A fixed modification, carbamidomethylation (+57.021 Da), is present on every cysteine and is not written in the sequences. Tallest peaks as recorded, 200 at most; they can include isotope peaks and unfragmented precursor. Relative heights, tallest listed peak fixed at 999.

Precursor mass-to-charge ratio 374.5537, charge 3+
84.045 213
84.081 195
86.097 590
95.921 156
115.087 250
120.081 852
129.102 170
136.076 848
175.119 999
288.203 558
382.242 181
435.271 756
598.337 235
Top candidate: QKGLPYFLR (confidence 99%)
Formula: C54H84N14O12
Calculated mass: 1120.6393 Da
Share of listed intensity explained: 87%
Bond coverage: 4 of 8
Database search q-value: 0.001
Neutral mass: 1120.639 Da
Order not fixed by the main ion series: Q1-P5
What each peak is: 84.045 [Imm-Q-17]; 84.081 [Imm-K-17]; 86.097 [Imm-L/I]; 120.081 [Imm-F]; 136.076 [Imm-Y]; 175.119 [y1]; 288.203 [y2]; 435.271 [y3]; 598.337 [y4]

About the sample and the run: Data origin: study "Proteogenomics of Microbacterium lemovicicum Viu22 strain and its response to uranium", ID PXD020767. Taxon: Microbacterium sp. LEw-1055. For digestion, trypsin was used. The peptides were measured on Q Exactive HF.